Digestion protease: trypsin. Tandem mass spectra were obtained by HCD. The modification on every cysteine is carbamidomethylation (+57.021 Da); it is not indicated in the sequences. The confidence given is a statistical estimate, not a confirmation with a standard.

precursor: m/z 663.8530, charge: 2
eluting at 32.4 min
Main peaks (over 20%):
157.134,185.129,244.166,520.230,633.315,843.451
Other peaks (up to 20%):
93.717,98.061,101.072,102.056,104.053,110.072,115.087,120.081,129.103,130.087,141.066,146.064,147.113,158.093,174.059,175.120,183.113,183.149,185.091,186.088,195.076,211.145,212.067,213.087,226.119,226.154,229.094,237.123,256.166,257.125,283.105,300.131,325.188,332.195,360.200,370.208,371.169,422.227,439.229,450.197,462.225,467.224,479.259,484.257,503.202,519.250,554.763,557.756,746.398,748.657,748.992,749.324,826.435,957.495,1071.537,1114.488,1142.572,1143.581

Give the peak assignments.
* 175.120 = y1+ +R
* 360.200 = y3+ +GQ
* 520.230 = y4+ +C
* 633.315 = y5+ +L
* 746.398 = y6+ +L
* 843.451 = y7+ +P
* 422.227 = y7++
* 957.495 = y8+ +N
* 1071.537 = y9+ +N
* 1142.572 = y10+ +A
* 185.129 = b2+ +LA
* 256.166 = b3+ +A
* 370.208 = b4+ +N
* 484.257 = b5+ +N
* 158.093 = y1-NH3+
* 503.202 = y4-NH3+
* 826.435 = y7-NH3+
* 467.224 = b5-NH3+
* 157.134 = a2+
* 183.149 = internal PL-CO
* 186.088 = internal AN
* 211.145 = internal PL
* 229.094 = internal NN
* 257.125 = internal AAN
* 300.131 = internal ANN
* 325.188 = internal NPL
* 371.169 = internal AANN
* 439.229 = internal NNPL
* 101.072 = imm Q
* 1143.581 = y10+ isotope

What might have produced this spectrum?
LAANNPLLCGQR - secure

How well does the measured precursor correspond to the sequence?
Theoretical m/z 663.8510; mass error +3.0 ppm.

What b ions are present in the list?
b2, b3, b4 and b5.

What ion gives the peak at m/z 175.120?
For m/z 175.120, the assignment is y1+: the last residue (R), charge 1+.